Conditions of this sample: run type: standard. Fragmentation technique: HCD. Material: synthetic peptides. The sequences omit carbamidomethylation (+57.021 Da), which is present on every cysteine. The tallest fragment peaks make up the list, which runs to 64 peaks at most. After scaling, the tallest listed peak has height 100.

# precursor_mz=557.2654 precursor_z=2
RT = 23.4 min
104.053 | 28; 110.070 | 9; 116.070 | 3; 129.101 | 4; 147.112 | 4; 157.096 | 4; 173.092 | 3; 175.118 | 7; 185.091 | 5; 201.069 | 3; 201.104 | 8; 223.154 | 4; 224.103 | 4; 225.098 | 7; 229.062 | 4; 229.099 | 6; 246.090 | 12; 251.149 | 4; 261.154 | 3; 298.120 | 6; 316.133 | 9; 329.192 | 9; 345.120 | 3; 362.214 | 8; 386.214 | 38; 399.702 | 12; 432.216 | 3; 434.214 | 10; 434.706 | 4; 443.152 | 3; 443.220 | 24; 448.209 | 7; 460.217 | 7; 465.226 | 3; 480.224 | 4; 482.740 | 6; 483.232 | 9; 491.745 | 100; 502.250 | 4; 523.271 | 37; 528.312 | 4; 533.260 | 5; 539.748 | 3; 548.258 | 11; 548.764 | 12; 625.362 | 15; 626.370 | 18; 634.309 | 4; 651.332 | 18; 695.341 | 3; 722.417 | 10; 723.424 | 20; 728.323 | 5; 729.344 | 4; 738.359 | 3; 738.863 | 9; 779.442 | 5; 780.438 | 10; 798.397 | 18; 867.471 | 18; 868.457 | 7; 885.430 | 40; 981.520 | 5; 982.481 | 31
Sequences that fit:
- MPSFQHGPGR	99%
Mods: none
Elemental formula: C48H72N16O13S
Explained intensity: 67%
Backbone bonds with an ion: 8 of 9
Stretches of unproven order: P8-G9
Fragment ions: 175.12 y1, 329.19 y3, 386.21 y4, 523.27 y5, 651.33 y6, 798.40 y7, 399.70 y7^2+, 885.43 y8, 443.22 y8^2+, 982.48 y9, 491.75 y9^2+, 229.10 b2, 316.13 b3, 728.32 b6, 634.31 y6-NH3, 434.21 y8-H2O^2+, 434.71 y8-NH3^2+, 482.74 y9-H2O^2+, 483.23 y9-NH3^2+, 298.12 b3-H2O, 201.10 a2, 548.26 precursor-H2O^2+, 157.10 internal PS-CO, 185.09 internal PS, 460.22 internal PSFQ, 104.05 imm(M), 110.07 imm(H), 548.76 precursor-H2O^2+ isotope